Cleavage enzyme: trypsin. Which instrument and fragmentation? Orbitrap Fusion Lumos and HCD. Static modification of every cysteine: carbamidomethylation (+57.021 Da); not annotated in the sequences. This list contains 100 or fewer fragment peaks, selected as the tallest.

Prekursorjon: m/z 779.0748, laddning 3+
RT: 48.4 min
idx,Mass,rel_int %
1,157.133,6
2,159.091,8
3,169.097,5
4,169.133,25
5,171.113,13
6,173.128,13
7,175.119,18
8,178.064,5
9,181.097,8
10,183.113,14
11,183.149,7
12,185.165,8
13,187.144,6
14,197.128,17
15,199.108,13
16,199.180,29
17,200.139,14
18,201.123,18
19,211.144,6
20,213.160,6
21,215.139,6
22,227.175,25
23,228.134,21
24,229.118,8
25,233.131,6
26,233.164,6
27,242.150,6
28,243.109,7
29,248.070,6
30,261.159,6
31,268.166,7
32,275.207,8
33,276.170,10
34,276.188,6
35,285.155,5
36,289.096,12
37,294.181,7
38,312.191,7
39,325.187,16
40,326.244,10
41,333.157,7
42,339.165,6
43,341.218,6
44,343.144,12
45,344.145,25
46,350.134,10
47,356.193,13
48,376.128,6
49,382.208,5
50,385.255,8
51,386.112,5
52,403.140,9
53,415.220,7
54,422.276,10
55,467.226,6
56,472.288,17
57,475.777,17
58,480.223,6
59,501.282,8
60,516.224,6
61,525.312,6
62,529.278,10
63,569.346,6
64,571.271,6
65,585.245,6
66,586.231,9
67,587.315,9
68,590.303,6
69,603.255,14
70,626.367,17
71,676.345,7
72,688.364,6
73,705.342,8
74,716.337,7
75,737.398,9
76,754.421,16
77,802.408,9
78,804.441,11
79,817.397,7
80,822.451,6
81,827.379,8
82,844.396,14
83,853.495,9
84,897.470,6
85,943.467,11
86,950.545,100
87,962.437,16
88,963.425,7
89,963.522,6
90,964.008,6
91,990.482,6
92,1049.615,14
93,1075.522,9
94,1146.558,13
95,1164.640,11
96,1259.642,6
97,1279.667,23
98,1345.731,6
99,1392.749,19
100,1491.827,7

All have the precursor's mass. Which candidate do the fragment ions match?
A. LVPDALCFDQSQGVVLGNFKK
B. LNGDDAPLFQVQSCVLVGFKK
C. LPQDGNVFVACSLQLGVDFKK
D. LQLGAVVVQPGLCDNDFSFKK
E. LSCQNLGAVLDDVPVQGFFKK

LSCQNLGAVLDDVPVQGFFKK, labeled E.

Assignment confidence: firm, 99%
Peak annotations:
173.128	a2
183.113	b2-H2O
201.123	b2
228.134	GAV internal
242.150	LGA internal
275.207	y2
285.155	NLG internal
325.187	PVQ internal
333.157	a3
341.218	LGAV internal
343.144	b3-H2O
344.145	LDD internal
356.193	QNL internal
376.128	SCQ internal
382.208	PVQG internal
403.140	CQN internal
422.276	y3
475.777	y8(2+)
480.223	QGFF internal
516.224	CQNL internal
525.312	y9(2+)
529.278	PVQGF internal
569.346	y4
585.245	b5-H2O
586.231	b5-NH3
603.255	b5
626.367	y5
676.345	PVQGFF internal
688.364	y12-NH3(2+)
716.337	b6
737.398	y6-NH3
754.421	y6
827.379	b8-NH3
844.396	b8
853.495	y7
943.467	b9
950.545	y8
1049.615	y9
1164.640	y10
1279.667	y11
1392.749	y12
1491.827	y13